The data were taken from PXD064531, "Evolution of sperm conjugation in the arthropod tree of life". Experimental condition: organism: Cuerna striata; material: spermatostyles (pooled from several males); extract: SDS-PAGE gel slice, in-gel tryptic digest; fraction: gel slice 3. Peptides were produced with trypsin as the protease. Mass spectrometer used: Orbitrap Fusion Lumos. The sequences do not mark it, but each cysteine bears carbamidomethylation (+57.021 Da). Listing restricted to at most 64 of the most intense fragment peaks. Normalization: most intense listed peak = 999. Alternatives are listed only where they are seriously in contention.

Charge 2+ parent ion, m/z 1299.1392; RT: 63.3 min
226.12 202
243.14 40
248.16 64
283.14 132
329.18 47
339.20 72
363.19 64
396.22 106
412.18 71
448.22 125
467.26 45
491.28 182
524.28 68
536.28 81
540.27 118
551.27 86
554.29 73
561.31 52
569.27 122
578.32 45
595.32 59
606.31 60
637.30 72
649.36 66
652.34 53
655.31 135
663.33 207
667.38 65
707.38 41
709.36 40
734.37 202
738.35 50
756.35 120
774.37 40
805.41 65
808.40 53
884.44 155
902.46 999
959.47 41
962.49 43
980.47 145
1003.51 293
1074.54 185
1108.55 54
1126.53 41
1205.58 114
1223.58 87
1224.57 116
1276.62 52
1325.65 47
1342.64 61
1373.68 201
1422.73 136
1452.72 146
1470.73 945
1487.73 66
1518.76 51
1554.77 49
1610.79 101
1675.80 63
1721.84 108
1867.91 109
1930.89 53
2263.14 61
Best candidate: ASLGPQLGAQGM[Oxidation]PPAMATPAAGDKDTK (65%); alternatively ASIGPQLGAQGM[Oxidation]PPAMATPAAGDKDTK (30%)
Neutral mass: 2596.264 Da
Interpreted peaks under the best match: 226.12 = internal PQ; 248.16 = y2; 283.14 = internal GPQ; 329.18 = b4; 339.20 = internal PQL; 363.19 = y3; 396.22 = internal LGPQ; 412.18 = internal PAAGD; 467.26 = internal PQLGA; 491.28 = y4; 536.28 = b6-H2O; 540.27 = internal PAAGDK; 554.29 = b6; 569.27 = internal PPAMAT; 595.32 = internal PQLGAQ; 606.31 = y5; 649.36 = b7-H2O; 663.33 = y6; 667.38 = b7; 707.38 = b8-NH3; 734.37 = y7; 805.41 = y8; 884.44 = y9-H2O; 902.46 = y9; 1003.51 = y10; 1074.54 = y11; 1126.53 = y23-NH3(2+); 1205.58 = y12; 1276.62 = y13; 1373.68 = y14; 1452.72 = y15-H2O; 1470.73 = y15; 1610.79 = y17-CH4SO; 1930.89 = y20